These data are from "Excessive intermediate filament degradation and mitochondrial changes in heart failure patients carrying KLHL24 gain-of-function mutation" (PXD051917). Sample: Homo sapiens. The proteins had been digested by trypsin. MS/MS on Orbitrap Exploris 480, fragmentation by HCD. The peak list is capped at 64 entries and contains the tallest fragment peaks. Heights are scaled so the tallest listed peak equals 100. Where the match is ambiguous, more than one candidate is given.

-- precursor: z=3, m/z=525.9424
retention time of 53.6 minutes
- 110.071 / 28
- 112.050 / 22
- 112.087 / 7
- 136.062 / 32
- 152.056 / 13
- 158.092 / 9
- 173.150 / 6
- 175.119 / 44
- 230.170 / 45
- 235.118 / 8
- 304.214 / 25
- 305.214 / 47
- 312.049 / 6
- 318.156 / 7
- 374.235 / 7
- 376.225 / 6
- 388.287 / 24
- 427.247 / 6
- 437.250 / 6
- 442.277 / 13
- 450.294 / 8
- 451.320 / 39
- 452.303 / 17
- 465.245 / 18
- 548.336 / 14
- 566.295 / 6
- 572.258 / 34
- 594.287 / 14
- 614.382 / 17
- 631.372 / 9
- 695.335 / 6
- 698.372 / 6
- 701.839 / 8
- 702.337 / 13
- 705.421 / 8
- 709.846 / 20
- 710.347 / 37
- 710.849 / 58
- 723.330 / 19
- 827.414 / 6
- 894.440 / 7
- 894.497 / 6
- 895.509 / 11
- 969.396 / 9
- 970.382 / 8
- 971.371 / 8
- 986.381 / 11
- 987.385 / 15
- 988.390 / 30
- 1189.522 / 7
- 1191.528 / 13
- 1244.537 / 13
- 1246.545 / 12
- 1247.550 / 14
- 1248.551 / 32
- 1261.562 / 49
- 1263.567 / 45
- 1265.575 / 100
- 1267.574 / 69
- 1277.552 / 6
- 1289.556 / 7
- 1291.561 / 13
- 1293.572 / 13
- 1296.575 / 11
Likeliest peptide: [TMTpro]-C[Carbamidomethyl]EEMDRK[TMTpro]
How sure: 90%
Precursor error: +0.7 ppm; Share of listed intensity explained: 17%; Bonds covered: 5 of 6; From protein: V-type proton ATPase 116 kDa subunit a 1 (ATP6V0A1, Q93050)
Ion assignments: 305.214 [intact tag]; 451.320 [y1]; 304.214 [y2²⁺]; 723.330 [b3]; 465.245 [b1]; 594.287 [b2]; 969.396 [b5]; 705.421 [y3-NH3]; 112.087 [imm. R-NH3]; 427.247 [y4²⁺]; 437.250 [a1]; 566.295 [a2]; 695.335 [a3]